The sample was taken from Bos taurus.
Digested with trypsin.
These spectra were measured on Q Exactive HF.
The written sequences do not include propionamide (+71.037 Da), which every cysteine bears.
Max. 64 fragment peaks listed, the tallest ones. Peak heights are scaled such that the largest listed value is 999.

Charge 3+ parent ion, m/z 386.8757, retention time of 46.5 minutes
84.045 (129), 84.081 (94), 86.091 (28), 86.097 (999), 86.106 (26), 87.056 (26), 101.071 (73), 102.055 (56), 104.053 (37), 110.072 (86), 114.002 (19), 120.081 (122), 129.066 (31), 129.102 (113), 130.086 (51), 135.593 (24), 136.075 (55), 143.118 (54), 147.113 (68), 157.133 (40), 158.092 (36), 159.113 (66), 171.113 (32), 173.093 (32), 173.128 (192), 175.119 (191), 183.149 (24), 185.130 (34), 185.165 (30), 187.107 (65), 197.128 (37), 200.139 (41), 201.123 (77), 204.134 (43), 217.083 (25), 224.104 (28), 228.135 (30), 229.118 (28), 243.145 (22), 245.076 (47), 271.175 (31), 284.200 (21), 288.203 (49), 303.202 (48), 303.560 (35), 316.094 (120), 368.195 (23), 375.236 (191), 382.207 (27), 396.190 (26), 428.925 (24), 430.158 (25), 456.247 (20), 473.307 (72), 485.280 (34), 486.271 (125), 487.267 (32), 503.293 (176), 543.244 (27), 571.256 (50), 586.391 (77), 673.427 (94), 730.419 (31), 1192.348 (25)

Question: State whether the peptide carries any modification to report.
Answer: No, there is none to report.

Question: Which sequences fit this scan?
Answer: LDEAGGLQSLR
Confidence in the match: very strong, 99%
Could also be: none close

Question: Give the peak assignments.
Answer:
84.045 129 imm(E-H2O)
84.081 94 ?
86.091 28 ?
86.097 999 imm(L/I)
86.106 26 ?
87.056 26 ?
101.071 73 imm(Q)
102.055 56 imm(E)
104.053 37 ?
110.072 86 ?
114.002 19 ?
120.081 122 ?
129.066 31 internal-AG
129.102 113 ?
130.086 51 ?
135.593 24 ?
136.075 55 ?
143.118 54 internal-GL-CO
147.113 68 ?
157.133 40 ?
158.092 36 y1-NH3
159.113 66 ?
171.113 32 internal-GL
173.093 32 ?
173.128 192 ?
175.119 191 y1
183.149 24 ?
185.130 34 ?
185.165 30 ?
187.107 65 ?
197.128 37 ?
200.139 41 ?
201.123 77 a2
204.134 43 ?
217.083 25 internal-DE-CO
224.104 28 ?
228.135 30 internal-GGL
229.118 28 b2
243.145 22 y4-H2O²⁺
245.076 47 internal-DE
271.175 31 y2-NH3
284.200 21 ?
288.203 49 y2
303.202 48 ?
303.560 35 ?
316.094 120 ?
368.195 23 ?
375.236 191 y3
382.207 27 ?
396.190 26 ?
428.925 24 ?
430.158 25 ?
456.247 20 ?
473.307 72 ?
485.280 34 y4-H2O
486.271 125 y4-NH3
487.267 32 ?
503.293 176 y4
543.244 27 b6
571.256 50 ?
586.391 77 ?
673.427 94 ?
730.419 31 y7
1192.348 25 ?

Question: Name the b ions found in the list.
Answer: b2 and b6.

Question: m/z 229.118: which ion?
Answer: The annotation at m/z 229.118 is b2, which stands for the first 2 residues (LD), charge 1+.

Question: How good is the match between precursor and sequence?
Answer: The theoretical value, m/z 386.8753, yields a relative error of +1.1 ppm.